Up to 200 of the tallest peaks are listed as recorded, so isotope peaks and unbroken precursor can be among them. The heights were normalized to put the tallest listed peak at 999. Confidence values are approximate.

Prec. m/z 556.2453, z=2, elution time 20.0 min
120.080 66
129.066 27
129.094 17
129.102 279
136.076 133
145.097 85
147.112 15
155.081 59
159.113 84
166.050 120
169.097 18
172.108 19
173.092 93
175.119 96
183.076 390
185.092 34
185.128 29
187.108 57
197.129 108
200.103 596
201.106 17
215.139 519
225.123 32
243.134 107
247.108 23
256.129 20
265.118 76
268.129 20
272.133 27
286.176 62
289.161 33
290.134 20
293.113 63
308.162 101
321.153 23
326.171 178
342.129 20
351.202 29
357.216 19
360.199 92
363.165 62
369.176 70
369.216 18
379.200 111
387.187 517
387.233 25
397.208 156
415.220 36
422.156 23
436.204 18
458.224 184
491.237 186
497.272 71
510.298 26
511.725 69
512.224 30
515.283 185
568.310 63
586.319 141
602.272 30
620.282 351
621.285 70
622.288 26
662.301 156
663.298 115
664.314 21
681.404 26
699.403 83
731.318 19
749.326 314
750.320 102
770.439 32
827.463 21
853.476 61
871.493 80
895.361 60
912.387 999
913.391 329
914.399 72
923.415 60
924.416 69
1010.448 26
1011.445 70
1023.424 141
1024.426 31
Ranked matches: {"AQYEEMANR": 0.99}
PTMs: none; Formula: C45H70N14O17S; Calculated monoisotopic mass: 1110.4764 Da; Precursor mass error: -0.3 ppm; Protein: Keratin, type II cytoskeletal 7 (KRT86, A0A8I3PV96); Observed mass: 1110.476 Da; Residues the ladder does not order: A1-Q2
What each peak is: 912.39 y7; 200.10 b2; 183.08 b2-NH3; 620.28 y5; 913.39 y7 isotope; 749.33 y6; 491.24 y4; 1023.42 y8-NH3; 136.08 imm. Y; 175.12 y1; 360.20 y3; 265.12 YE-CO internal; 914.40 y7 2nd isotope; 621.29 y5 isotope; 511.73 y8-H2O²⁺; 293.11 YE internal; 363.17 b3; 895.36 y7-NH3; 289.16 y2; 1024.43 y8-NH3 isotope; 602.27 y5-H2O; 512.22 y8-H2O²⁺ isotope; 272.13 y2-NH3; 622.29 y5 2nd isotope; 422.16 YEE internal; 731.32 y6-H2O; 172.11 a2; 201.11 b2 isotope
Likely co-fragmented peptide: VSGGFPEDSSK (2+), giving 147.11 y1; 187.11 b2; 436.20 y4; 662.30 y6; 923.42 y9; 1010.45 y10

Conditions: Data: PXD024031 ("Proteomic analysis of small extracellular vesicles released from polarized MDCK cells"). Species of origin: Canis lupus familiaris. Serum-free media cleared by stepwise centrifugation and 0.22 µm filtration; sEVs pelleted by ultracentrifugation (P100); TCA precipitation; DTT/iodoacetic acid; trypsin; SCX and C18 tip cleanup; EASY-nLC 1200 with Q Exactive Plus, data-dependent MS/MS. Sample details: strain: MDCK; material: small extracellular vesicles (100,000 g pellet) from conditioned medium; medium: culture medium without fetal bovine serum. For digestion, trypsin was used.